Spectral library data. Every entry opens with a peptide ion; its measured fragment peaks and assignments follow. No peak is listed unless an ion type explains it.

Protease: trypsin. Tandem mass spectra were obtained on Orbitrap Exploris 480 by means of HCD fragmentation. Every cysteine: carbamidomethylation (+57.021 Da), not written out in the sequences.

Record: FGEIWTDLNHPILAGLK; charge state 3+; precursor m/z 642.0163
110.071|13 H immonium
120.081|100 F immonium
129.102|20 y1-H2O+
130.086|11 y1-NH3+
147.113|22 y1+
159.092|23 W immonium
177.102|14 a2+
187.071|9 GE internal
201.123|58 DL-CO internal
205.097|41 b2+
229.119|37 DL internal
260.197|12 y2+
334.140|45 b3+
388.255|9 y4+
646.371|23 y12++
711.476|43 y7+
739.417|16 y13++
739.913|16 y13++ iso1
962.578|12 y9+
1291.737|11 y12+
Confidence: 0.99

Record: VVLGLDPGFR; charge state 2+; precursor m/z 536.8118
171.149|43 a2+
175.119|6 y1+
199.144|26 b2+
459.235|6 y4-NH3+
476.261|100 y4+
591.287|4 y5+
761.393|24 y7+
874.477|28 y8+
Confidence: 0.99